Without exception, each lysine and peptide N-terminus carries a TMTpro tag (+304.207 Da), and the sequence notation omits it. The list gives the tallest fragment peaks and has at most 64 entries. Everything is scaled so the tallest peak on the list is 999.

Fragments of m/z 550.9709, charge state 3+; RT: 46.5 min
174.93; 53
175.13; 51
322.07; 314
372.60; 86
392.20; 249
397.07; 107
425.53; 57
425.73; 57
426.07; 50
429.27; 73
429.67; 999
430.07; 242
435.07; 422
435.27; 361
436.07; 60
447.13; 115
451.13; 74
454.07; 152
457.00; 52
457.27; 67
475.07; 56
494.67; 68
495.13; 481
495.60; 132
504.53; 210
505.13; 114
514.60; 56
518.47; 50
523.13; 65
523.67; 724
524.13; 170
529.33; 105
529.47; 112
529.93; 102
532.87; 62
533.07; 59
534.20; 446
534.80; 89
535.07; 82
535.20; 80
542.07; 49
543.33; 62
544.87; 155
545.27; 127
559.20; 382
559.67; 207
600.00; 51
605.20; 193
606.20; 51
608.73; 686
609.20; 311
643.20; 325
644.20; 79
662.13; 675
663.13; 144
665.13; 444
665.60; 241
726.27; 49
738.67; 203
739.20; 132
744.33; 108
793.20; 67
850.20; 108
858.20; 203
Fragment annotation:
y1 +R	174.93
y2 +M[Oxidation]	322.07
y3 +L	435.07
y4 +V	534.20
y5 +A	605.20
y6 +G	662.13
y7 +M	793.20
y7++	397.07
y8 +G	850.20
y8++	425.53
y9++ +G	454.07
y10++ +T	504.53
b2 +AA	447.13
b4 +PV	643.20
b5 +T	744.33
b7 +GG	858.20
b7++	429.67
b8++ +M	495.13
b9++ +G	523.67
b10++ +A	559.20
b11++ +V	608.73
b12++ +L	665.13
b13++ +M[Oxidation]	738.67
b5-H2O	726.27
b9-H2O++	514.60
precursor-H2O+++	544.87
y5 isotope	606.20
y6 isotope	663.13
Possible sequences: {"AAPVTGGMGAVLM[Oxidation]R": "99%"}
Modifications: oxidation on M13; Molecular formula: C64[13C]7H124N18[15N]2O20S2; Precursor error: -0.5 ppm; Neutral mass: 1649.891 Da; Residues whose order the peaks leave open: A1-A2, P3-V4

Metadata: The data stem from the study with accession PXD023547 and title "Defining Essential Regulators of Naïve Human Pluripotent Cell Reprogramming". The sample under study is from Homo sapiens. Experimental condition: material: pluripotent stem cell chromatin; extract: anti-PCGF3+5 chromatin immunoprecipitation (RIME). Proteolysis: trypsin. The mass spectrometer used was Orbitrap Fusion Lumos, with CID as the fragmentation method. Fragments were measured at unit resolution, so match them within 0.5 m/z.